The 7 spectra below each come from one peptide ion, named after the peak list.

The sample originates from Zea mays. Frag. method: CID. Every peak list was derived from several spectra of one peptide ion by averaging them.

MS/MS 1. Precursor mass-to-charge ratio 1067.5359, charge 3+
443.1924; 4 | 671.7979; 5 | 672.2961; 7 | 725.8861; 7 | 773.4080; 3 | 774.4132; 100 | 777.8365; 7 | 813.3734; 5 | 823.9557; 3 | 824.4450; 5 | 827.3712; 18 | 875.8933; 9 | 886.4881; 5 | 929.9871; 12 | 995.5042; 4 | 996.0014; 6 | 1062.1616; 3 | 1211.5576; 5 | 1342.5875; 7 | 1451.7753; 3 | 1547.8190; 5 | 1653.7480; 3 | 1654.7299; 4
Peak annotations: 773.4080: y6 | 886.4881: y7 | 725.8861: y12^2 | 1547.8190: y13 | 774.4132: y13^2 | 823.9557: y14^2 | 929.9871: y16^2 | 995.5042: y17^2 | 1211.5576: b11 | 1342.5875: b12 | 671.7979: b12^2 | 777.8365: b14^2 | 1653.7480: b15 | 827.3712: b15^2 | 875.8933: b16^2 | 443.1924: MPDV internal | 672.2961: b12^2 iso1 | 824.4450: y14^2 iso1 | 996.0014: y17^2 iso1 | 1654.7299: b15 iso1
Sequence: EEVGFEHQAAIMPDVPPPEQLLNLEEIR (prob. 90%)

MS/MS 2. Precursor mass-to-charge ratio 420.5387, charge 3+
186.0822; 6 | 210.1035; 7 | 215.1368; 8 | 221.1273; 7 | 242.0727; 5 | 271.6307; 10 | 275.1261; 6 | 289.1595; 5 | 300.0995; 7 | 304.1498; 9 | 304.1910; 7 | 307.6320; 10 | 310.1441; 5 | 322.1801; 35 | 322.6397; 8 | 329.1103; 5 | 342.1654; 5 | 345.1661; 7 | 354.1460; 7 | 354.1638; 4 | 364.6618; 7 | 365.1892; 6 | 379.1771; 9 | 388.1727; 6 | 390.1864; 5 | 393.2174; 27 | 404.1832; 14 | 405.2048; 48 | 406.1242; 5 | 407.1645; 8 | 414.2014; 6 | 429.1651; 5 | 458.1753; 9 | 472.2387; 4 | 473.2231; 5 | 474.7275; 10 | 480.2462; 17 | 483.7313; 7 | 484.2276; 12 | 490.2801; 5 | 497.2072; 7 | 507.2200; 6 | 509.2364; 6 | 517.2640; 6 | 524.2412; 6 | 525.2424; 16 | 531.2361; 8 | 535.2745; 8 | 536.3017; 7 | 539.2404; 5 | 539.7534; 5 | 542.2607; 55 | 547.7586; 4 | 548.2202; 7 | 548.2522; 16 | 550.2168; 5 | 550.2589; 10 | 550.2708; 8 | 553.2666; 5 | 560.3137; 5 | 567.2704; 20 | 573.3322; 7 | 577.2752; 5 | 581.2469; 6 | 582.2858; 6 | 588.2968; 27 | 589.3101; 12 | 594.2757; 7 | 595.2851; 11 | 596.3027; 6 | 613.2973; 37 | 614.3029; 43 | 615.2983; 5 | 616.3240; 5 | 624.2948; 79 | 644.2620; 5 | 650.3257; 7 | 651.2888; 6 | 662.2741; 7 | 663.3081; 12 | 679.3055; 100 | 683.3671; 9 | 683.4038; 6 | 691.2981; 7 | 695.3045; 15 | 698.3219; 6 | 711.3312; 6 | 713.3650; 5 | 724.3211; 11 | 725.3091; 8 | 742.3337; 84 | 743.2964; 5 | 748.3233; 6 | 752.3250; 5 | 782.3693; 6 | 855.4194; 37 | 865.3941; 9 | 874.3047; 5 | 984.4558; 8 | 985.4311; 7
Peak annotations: 304.1498: y2 | 405.2048: y3 | 542.2607: y4 | 271.6307: y4^2 | 613.2973: y5 | 742.3337: y6 | 984.4558: y8 | 388.1727: y3-17 | 524.2412: y4-18 | 525.2424: y4-17 | 595.2851: y5-18 | 724.3211: y6-18 | 725.3091: y6-17 | 483.7313: y8-18^2 | 484.2276: y8-17^2 | 547.7586: y9-18^2 | 548.2522: y9-17^2 | 310.1441: AHT internal
Sequence: FQELEAHTER (prob. 99%)

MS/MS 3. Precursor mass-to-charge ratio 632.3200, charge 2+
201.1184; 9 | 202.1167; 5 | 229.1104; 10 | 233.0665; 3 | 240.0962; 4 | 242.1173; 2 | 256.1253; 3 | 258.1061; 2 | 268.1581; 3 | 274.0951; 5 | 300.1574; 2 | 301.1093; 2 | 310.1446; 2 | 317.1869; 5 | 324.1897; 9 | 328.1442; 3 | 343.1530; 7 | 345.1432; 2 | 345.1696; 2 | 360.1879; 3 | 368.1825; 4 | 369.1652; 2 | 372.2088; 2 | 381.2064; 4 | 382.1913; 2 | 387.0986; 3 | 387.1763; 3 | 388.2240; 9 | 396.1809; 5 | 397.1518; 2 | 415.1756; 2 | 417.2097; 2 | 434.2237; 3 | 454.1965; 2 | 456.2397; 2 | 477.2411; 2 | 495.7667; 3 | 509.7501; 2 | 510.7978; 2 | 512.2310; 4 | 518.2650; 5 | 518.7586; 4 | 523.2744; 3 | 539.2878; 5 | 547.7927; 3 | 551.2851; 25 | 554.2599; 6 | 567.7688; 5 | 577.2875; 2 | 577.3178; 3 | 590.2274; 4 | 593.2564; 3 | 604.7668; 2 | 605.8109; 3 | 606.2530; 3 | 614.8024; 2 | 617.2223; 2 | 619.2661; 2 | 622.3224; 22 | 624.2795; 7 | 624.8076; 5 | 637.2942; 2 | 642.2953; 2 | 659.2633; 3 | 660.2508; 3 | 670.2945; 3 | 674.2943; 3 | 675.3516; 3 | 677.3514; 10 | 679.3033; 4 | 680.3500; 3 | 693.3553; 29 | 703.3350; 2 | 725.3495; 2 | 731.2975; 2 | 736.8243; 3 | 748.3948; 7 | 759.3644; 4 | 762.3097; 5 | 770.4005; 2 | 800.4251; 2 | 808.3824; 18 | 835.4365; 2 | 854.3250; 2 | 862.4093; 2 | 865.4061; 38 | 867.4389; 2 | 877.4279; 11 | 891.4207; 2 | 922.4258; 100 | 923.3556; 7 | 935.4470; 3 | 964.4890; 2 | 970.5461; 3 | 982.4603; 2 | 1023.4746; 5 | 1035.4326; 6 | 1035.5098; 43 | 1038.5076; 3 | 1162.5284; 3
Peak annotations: 317.1869: y3 | 388.2240: y4 | 551.2851: y5 | 622.3224: y6 | 693.3553: y7 | 808.3824: y8 | 865.4061: y9 | 922.4258: y10 | 1035.5098: y11 | 518.2650: y11^2 | 229.1104: b2 | 456.2397: b5 | 642.2953: b7 | 300.1574: y3-17 | 396.1809: y8-17^2 | 509.7501: y11-17^2 | 324.1897: b3-18 | 381.2064: b4-18 | 624.2795: b7-18 | 201.1184: a2 | 258.1061: DAA internal | 301.1093: GGDA internal | 343.1530: LGGD internal | 518.7586: y11^2 iso1
Sequence: EVLGGDAAYAAAR (prob. 99%)

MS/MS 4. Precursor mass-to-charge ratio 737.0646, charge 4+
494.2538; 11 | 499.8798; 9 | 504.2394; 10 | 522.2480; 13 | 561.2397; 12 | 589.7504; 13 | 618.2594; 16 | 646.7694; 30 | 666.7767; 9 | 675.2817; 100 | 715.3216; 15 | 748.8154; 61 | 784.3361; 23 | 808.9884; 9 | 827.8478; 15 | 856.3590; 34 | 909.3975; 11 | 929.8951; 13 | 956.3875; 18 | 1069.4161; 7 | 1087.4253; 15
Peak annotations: 715.3216: y7 | 909.3975: y9 | 561.2397: y11^2 | 589.7504: y12^2 | 618.2594: y13^2 | 646.7694: y14^2 | 675.2817: y15^2 | 748.8154: y16^2 | 784.3361: y17^2 | 827.8478: y18^2 | 856.3590: y19^2 | 929.8951: y20^2 | 522.2480: b5 | 956.3875: b9 | 1087.4253: b10 | 504.2394: b5-18 | 1069.4161: b10-18 | 494.2538: a5
Sequence: FSSSIFGDDMFGSAFGGGGPDGHGMHTGGR (prob. 90%)

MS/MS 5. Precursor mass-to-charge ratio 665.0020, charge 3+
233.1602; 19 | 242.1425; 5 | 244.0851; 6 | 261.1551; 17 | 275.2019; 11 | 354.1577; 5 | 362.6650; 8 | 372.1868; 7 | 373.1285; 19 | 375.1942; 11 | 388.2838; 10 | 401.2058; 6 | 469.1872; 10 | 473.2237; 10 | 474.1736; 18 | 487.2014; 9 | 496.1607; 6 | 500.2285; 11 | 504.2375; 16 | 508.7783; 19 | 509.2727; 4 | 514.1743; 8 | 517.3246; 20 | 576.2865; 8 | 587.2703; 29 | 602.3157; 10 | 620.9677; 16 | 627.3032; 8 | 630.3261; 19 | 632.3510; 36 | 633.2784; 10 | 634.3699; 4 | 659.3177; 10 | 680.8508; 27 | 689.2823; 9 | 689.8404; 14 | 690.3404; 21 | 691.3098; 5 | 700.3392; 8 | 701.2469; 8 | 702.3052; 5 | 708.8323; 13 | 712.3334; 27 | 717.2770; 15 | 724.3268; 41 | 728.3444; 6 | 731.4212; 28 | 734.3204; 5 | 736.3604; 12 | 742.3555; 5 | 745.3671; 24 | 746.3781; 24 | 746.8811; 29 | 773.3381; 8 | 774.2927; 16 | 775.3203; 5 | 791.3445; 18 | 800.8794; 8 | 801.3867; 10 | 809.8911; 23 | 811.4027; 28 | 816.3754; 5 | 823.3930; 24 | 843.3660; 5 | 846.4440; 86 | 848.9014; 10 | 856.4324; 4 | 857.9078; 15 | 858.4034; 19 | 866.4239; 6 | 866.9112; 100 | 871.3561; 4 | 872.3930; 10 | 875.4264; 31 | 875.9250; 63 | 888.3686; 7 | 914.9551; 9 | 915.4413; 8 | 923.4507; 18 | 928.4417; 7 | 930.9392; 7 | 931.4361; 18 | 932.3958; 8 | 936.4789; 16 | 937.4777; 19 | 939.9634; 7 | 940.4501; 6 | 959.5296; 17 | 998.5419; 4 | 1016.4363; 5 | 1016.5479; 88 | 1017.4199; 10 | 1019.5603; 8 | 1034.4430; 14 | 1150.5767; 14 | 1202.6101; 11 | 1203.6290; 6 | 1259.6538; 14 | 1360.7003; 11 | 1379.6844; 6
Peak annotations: 275.2019: y2 | 388.2838: y3 | 517.3246: y4 | 632.3510: y5 | 731.4212: y6 | 846.4440: y7 | 959.5296: y8 | 1016.5479: y9 | 508.7783: y9^2 | 1202.6101: y10 | 1259.6538: y11 | 630.3261: y11^2 | 1360.7003: y12 | 680.8508: y12^2 | 745.3671: y13^2 | 809.8911: y14^2 | 866.9112: y15^2 | 923.4507: y16^2 | 261.1551: b2 | 375.1942: b3 | 504.2375: b4 | 633.2784: b5 | 734.3204: b6 | 791.3445: b7 | 1034.4430: b9 | 998.5419: y9-18 | 736.3604: y13-18^2 | 800.8794: y14-18^2 | 801.3867: y14-17^2 | 857.9078: y15-18^2 | 858.4034: y15-17^2 | 773.3381: b7-18 | 1016.4363: b9-18 | 1017.4199: b9-17 | 233.1602: a2 | 659.3177: p-17^3 | 244.0851: NE internal | 373.1285: NEE internal | 474.1736: NEET internal | 509.2727: y9^2 iso1 | 1203.6290: y10 iso1
Sequence: FLNEETGWGLDVDELKK (prob. 99%)

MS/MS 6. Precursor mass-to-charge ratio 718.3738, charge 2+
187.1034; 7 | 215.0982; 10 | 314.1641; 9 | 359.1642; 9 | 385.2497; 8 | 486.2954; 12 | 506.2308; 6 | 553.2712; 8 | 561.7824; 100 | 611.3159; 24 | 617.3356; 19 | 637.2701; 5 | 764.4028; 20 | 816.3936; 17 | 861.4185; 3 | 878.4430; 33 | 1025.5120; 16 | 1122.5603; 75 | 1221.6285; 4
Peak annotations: 385.2497: y3 | 486.2954: y4 | 617.3356: y5 | 764.4028: y6 | 878.4430: y7 | 1025.5120: y8 | 1122.5603: y9 | 561.7824: y9^2 | 1221.6285: y10 | 611.3159: y10^2 | 215.0982: b2 | 314.1641: b3 | 861.4185: y7-17 | 553.2712: y9-17^2 | 187.1034: a2 | 359.1642: PFN internal | 506.2308: PFNF internal | 637.2701: PFNFM internal
Sequence: DVVPFNFMTPLR (prob. 99%)

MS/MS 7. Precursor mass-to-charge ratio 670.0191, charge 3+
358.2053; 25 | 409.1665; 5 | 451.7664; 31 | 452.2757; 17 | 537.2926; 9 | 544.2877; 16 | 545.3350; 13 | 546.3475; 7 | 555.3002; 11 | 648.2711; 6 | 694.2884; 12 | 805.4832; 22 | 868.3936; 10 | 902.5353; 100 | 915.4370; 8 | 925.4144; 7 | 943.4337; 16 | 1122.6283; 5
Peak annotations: 545.3350: y4 | 805.4832: y6 | 902.5353: y7 | 451.7664: y7^2 | 1122.6283: y9 | 555.3002: b6 | 943.4337: b10 | 537.2926: b6-18 | 868.3936: b9-18 | 925.4144: b10-18 | 915.4370: a10 | 358.2053: PFL internal | 544.2877: PFLW internal | 452.2757: y7^2 iso1 | 546.3475: y4 iso1
Sequence: EIAAGLEDSGYPFLWVLK (prob. 90%)